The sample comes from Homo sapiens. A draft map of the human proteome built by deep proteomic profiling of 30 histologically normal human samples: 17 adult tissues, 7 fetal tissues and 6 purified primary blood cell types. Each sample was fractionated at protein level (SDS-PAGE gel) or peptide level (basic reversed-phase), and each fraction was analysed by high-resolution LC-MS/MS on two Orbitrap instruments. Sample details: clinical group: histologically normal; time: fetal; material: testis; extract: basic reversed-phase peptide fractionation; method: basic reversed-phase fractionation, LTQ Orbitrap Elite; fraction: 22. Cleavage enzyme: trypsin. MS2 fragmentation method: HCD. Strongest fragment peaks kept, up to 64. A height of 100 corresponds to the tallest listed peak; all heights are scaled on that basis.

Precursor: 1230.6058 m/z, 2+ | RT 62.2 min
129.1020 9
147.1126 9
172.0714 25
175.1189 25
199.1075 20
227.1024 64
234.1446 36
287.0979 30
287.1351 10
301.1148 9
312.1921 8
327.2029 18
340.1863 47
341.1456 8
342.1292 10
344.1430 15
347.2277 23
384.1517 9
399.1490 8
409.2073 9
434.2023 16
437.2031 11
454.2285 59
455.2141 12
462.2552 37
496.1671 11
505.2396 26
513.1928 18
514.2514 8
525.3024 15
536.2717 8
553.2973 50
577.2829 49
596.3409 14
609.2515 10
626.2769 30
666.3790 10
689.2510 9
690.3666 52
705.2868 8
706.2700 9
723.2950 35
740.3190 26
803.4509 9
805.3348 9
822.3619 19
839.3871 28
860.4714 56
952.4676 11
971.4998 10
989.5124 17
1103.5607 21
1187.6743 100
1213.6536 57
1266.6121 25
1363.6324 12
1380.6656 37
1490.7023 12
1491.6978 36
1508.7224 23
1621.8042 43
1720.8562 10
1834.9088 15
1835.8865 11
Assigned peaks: y1 +K (147.1126), y2 +S (234.1446), y3 +L (347.2277), y4 +N[Deamidated] (462.2552), y5 +D (577.2829), y6 +I (690.3666), y7 +I (803.4509), y8 +G (860.4714), y9 +E (989.5124), y10 +N (1103.5607), y11 +Y (1266.6121), y12 +N (1380.6656), y13 +Q (1508.7224), y14 +I (1621.8042), y16 +NV (1834.9088), b2 +NG (172.0714), b3 +D (287.0979), b4 +P (384.1517), b5 +E (513.1928), b6 +L (626.2769), b7 +N (740.3190), b8 +V (839.3871), b9 +I (952.4676), y1-H2O (129.1020), y9-H2O (971.4998), y12-NH3 (1363.6324), y13-H2O (1490.7023), y13-NH3 (1491.6978), b5-NH3 (496.1671), b6-NH3 (609.2515), b7-NH3 (723.2950), b8-NH3 (822.3619), internal-PE-CO (199.1075), internal-PE (227.1024), internal-NEG (301.1148), internal-LNV (327.2029), internal-PEL (340.1863), internal-DPE (342.1292), internal-IDN[Deamidated] (344.1430), internal-GDPE (399.1490), internal-PELN (454.2285), internal-DPEL (455.2141), internal-PELNV (553.2973), internal-PELNVI (666.3790)
Proposed peptides: {"NGDPELNVIQNYNEGIIDN[Deamidated]LSK": 0.99}
PTMs: deamidation on N19
Precursor mass error: +6.3 ppm
Share of listed intensity explained: 75%
Bonds covered: 20 of 21
Source protein: Steroid 17-alpha-hydroxylase/17,20 lyase (CYP17A1, P05093)
Residues: 190-211
Organism: Homo sapiens
Observed mass: 2459.197 Da
Order taken from the database: N1-G2